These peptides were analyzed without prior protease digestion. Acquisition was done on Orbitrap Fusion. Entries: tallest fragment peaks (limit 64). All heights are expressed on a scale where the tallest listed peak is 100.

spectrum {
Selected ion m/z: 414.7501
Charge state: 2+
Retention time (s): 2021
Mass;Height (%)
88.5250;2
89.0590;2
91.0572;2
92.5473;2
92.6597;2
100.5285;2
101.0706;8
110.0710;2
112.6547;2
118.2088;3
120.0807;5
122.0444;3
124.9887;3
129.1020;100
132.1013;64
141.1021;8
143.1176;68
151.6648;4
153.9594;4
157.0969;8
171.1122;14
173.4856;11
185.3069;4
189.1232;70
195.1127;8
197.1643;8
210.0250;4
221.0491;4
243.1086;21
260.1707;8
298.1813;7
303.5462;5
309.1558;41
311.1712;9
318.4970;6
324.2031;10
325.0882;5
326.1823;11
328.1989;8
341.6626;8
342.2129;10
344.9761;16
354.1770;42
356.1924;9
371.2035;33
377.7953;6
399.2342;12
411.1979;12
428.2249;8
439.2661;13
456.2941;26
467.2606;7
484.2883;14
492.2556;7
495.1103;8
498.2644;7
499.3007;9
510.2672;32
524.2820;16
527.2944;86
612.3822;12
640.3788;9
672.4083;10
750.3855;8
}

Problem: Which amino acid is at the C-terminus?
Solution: Residue: leucine or isoleucine (L/I).

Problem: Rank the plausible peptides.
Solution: GVKGGQIGL
Estimated probability: 98%

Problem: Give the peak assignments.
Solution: 101.0706 [Imm-Q], 129.1020 [a(2)], 132.1013 [y(1)], 157.0969 [b(2)], 171.1122 [y(2)-H2O], 189.1232 [y(2)], 243.1086 [internal GGQ], 324.2031 [b(4)-H2O], 342.2129 [b(4)], 356.1924 [internal GGQI], 371.2035 [internal KGGQ], 399.2342 [b(5)], 499.3007 [a(6)], 510.2672 [b(6)-NH3], 527.2944 [b(6)], 612.3822 [a(7)], 640.3788 [b(7)], 672.4083 [y(7)]

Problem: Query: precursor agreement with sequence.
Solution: -1.0 ppm, based on a calculated m/z of 414.7505.

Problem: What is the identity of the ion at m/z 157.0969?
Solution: The ion at m/z 157.0969 is b(2), corresponding to the first 2 residues (GV), charge 1+.

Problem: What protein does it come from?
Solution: Neuroblast differentiation-associated protein AHNAK (AHNAK, Q09666), residues 5627 to 5635.